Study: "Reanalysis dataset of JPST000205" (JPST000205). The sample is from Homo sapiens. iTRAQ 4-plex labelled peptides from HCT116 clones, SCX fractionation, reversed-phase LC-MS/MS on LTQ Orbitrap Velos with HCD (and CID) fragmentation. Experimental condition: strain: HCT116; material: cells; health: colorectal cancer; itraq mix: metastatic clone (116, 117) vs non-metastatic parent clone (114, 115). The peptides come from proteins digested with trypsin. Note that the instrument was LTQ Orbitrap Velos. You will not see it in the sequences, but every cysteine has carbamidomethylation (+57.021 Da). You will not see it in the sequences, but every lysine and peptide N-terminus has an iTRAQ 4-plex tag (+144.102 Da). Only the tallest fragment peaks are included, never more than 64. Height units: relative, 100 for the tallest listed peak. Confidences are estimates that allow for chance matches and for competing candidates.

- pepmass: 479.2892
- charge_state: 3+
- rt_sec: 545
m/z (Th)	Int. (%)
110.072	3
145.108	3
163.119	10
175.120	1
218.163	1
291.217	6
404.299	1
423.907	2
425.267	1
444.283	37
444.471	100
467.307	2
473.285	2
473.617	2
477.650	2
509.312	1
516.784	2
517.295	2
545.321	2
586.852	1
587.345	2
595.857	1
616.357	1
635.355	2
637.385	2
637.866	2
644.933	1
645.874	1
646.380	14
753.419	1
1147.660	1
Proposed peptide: TQEKEQIK
Estimated probability: 90%
Runners-up: n/a
Mods: only the fixed ones | Molecular formula: C54[13C]9H110N15[15N]3O19 | Bond coverage: 4 of 7 | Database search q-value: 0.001 | Measured neutral mass: 1434.846 Da | Residues the ladder does not order: Q2-E3, K4-Q6
What each peak is:
* 291.22 = y1
* 145.11 = cleaved tag
* 473.62 = prec-NH3(3+)
* 473.29 = prec-H2O(3+)
* 467.31 = y5(2+)
* 587.35 = y7-NH3(2+)
* 516.78 = b6(2+)
* 404.30 = y2
* 595.86 = y7(2+)
* 218.16 = a1
* 586.85 = y7-H2O(2+)